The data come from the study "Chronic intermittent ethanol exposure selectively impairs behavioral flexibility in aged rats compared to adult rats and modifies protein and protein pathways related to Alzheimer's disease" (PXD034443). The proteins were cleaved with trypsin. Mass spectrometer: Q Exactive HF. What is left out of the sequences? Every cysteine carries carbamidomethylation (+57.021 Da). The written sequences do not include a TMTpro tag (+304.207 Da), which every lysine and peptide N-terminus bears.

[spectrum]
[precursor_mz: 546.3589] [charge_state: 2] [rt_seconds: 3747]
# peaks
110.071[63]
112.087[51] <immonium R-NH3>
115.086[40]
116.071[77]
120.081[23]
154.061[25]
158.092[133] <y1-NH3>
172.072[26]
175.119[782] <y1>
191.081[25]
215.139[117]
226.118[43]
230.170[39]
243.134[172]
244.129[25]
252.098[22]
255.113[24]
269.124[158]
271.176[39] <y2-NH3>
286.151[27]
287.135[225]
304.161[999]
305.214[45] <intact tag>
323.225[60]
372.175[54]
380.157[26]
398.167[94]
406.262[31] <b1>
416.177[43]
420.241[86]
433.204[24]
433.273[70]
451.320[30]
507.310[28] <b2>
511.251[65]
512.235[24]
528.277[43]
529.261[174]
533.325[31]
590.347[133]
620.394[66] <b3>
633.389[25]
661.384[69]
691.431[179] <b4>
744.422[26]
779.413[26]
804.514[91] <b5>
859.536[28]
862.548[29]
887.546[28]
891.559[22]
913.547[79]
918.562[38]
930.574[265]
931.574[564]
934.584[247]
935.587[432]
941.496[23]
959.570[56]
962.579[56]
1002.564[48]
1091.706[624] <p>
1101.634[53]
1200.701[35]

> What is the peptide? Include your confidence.
TTLALLR 98%

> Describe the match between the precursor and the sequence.
Compared with the calculated m/z (546.3590), the error amounts to -0.2 ppm.

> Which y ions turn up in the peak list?
y1.

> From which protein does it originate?
Human immunodeficiency virus type I enhancer-binding protein 2 homolog (Hivep2, Q00900), residues 1680 to 1686.

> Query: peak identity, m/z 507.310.
Identity of m/z 507.310: b2 - the first 2 residues (TT), charge 1+.